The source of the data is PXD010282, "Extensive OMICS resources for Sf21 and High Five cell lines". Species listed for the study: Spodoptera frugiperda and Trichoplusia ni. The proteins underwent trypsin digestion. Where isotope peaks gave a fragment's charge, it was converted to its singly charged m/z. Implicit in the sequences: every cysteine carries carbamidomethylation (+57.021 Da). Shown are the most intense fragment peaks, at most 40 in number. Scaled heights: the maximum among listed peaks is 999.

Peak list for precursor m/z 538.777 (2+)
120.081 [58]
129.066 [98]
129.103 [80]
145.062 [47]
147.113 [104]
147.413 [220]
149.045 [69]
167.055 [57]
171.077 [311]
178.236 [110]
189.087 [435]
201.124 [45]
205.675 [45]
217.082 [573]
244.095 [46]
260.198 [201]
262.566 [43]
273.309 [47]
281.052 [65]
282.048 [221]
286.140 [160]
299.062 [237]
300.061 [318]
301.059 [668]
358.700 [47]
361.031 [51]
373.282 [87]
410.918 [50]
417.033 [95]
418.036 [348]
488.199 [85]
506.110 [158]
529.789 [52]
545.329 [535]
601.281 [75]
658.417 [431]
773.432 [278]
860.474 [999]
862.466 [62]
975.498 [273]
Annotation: 147.113: y1 +K | 260.198: y2 +L | 373.282: y3 +I | 545.329: y5 +GD | 658.417: y6 +I | 773.432: y7 +D | 860.474: y8 +S | 975.498: y9 +D | 217.082: b2 +TD | 129.103: y1-18 | 189.087: a2 | 286.140: int. DIG
Sequence: TDSDIGDILK
Conf.: 99%
PTMs: none
Chemical formula: C45H77N11O19
Calculated monoisotopic mass: 1075.5397 Da
Share of listed intensity explained: 53%
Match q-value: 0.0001
Species: Trichoplusia ni
Order not fixed by the main ion series: G6-D7